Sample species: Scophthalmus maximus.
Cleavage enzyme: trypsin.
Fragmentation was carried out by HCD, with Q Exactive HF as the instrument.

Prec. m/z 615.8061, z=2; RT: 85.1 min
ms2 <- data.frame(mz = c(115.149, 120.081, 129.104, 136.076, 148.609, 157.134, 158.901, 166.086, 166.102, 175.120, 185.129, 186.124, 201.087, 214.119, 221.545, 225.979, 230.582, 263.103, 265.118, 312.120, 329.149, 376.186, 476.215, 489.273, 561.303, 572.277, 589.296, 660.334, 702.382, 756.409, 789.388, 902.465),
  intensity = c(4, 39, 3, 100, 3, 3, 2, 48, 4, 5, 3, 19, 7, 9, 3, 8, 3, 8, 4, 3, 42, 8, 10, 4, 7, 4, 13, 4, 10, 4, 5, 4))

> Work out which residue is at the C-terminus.
Residue: phenylalanine (F).

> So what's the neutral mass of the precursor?
Taking the proton mass 1.00728 off the m/z and then multiplying by 2 gives 1229.598 Da.

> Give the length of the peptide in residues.
Residue count: 10.

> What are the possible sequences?
NVDFLIAEYF
ID confidence: almost certain, 99%

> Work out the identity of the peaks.
120.08 = F immonium, 136.08 = Y immonium, 157.13 = IA-CO internal, 166.09 = y1, 185.13 = IA internal, 186.12 = a2, 201.09 = AE internal, 214.12 = b2, 263.10 = DF internal, 312.12 = b3-NH3, 329.15 = b3, 376.19 = DFL internal, 476.22 = b4, 489.27 = DFLI internal, 561.30 = a5, 572.28 = b5-NH3, 589.30 = b5, 702.38 = b6, 902.47 = b8

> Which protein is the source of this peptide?
Betain homocysteine methyltransferase (SMAX5B_010372, A0A2U9BVA5), residues 145 to 154; the same sequence is also encoded elsewhere (other genes: 4).

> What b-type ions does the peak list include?
b2, b3, b4, b5, b6 and b8.

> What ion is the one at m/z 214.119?
Ion b2 is the peak at m/z 214.119: the first 2 residues (NV), charge 1+.

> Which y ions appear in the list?
y1.